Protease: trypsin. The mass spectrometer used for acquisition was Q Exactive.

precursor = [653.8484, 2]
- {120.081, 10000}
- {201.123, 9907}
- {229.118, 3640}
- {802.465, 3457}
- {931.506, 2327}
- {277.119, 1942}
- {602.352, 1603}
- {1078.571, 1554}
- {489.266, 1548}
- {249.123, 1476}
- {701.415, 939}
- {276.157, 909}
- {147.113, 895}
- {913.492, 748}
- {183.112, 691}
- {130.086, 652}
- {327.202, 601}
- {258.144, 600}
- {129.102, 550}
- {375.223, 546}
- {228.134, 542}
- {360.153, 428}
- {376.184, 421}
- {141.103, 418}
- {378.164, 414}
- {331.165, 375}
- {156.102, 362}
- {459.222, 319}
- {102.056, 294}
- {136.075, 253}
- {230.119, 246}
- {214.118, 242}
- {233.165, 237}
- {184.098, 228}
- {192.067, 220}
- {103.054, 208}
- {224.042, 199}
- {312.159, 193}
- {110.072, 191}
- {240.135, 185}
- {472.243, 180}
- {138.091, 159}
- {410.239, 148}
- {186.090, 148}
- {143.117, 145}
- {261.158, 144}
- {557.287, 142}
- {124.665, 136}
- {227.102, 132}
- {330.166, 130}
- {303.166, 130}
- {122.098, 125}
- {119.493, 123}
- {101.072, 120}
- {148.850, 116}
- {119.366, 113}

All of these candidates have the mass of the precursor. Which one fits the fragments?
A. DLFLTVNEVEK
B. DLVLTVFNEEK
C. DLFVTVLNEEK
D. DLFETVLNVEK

D
Matched b and y ion counts: 8 for A, 4 for B, 6 for C and 11 for D.

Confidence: 0.99
Interpreted peaks: 120.08 immonium F, 201.12 a2+, 229.12 b2+, 802.47 y7+, 931.51 y8+, 277.12 internal FE, 602.35 y5+, 1078.57 y9+, 489.27 y4+, 249.12 internal FE-CO, 701.42 y6+, 276.16 y2+, 147.11 y1+, 913.49 y8-H2O+, 130.09 y1-NH3+, 327.20 internal VLN, 258.14 y2-H2O+, 129.10 y1-H2O+, 375.22 y3+, 228.13 internal LN, 360.15 internal FET-H2O, 376.18 b3+, 378.16 internal FET, 102.06 immonium E, 214.12 internal NV, 233.17 internal LF-CO, 472.24 y4-NH3+, 261.16 internal LF, 330.17 internal ETV